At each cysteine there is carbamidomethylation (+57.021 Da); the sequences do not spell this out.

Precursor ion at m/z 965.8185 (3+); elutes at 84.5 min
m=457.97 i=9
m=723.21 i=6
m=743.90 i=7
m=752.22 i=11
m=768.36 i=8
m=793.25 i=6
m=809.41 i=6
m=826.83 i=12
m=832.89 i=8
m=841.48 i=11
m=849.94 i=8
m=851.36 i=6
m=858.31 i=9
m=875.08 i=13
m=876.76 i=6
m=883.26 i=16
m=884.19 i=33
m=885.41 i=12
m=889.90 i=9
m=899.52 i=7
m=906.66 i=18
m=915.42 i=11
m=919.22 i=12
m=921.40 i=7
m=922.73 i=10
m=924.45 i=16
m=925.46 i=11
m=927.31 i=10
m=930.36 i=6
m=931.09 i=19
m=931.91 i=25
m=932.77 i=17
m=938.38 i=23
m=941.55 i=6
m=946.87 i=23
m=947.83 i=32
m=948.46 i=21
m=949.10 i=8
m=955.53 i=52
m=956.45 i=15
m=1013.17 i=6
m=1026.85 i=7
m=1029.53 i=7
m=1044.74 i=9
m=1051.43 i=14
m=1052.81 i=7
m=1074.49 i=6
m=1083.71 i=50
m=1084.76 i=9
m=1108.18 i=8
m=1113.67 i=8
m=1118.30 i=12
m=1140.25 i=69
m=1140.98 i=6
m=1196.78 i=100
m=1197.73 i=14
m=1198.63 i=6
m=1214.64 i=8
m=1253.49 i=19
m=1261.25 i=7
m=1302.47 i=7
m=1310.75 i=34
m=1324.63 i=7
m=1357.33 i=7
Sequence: EFNIILDDVAITHLSYGADFSQAVEK (0.99)
Mods: none; Precursor error: -0.0 ppm; Explained intensity: 35%; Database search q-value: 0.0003; Measured neutral mass: 2894.434 Da
Assigned peaks: y10+ 1051.43, y11+ 1214.64, y15++ 826.83, y16++ 883.26, y17++ 919.22, y20++ 1083.71, y21++ 1140.25, y22++ 1196.78, y23++ 1253.49, b15++ 841.48, b19++ 1044.74, b20++ 1118.30, b23++ 1261.25, y20-H2O++ 1074.49

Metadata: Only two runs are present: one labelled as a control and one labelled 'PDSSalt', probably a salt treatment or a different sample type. The digest was prepared with trypsin. Fragmentation: CID. Low-resolution MS/MS; allow 0.5 m/z on fragment masses.